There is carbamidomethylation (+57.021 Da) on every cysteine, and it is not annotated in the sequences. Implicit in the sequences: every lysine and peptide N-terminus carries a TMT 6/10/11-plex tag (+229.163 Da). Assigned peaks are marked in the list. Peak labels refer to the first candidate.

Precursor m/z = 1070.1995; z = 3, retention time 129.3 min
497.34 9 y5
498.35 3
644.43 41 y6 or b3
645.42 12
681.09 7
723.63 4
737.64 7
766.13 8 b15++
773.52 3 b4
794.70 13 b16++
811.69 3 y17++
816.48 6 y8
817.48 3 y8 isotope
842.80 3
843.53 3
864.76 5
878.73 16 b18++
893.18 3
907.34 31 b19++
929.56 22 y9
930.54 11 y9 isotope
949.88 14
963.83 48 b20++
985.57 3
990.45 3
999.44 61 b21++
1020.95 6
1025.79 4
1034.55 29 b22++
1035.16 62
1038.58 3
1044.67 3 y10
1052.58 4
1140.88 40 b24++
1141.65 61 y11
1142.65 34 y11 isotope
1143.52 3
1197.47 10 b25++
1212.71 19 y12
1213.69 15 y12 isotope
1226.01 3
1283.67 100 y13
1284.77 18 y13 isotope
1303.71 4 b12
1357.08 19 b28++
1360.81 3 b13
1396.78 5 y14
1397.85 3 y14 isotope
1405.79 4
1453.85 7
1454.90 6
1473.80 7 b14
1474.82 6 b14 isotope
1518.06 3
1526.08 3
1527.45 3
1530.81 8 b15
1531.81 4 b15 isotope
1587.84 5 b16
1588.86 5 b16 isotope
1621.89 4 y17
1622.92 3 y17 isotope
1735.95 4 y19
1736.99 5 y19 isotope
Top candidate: REEESGGGGGSAGLGGPAGLAAPDLGDFPPAGR
Reliability: very strong
Modifications: only the fixed ones
Molecular formula: C133[13C]4H215N40[15N]O48
Monoisotopic mass: 3207.5748 Da
Precursor mass error: +0.6 ppm
Intensity explained: 80%
From protein: Zinc finger CCHC domain-containing protein 3 (ZCCHC3, Q9NUD5)
Residues: 62-94
Organism: Homo sapiens
Observed mass: 3207.577 Da

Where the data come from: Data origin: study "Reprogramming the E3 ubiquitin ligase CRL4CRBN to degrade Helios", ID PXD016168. Sample from Homo sapiens. Recorded for this sample: run type: fraction series; strain: Jurkat; material: cells; health: T-cell acute lymphoblastic leukemia cell line; time: 4 hours; tmt channels: vehicle (DMSO) x3, ALV1 1 µM, ALV2 1 µM; fraction: 17. Digested with trypsin. Precursors were fragmented using CID; instrument: Orbitrap Fusion Lumos. MS2 resolution: low (0.5 m/z tolerance).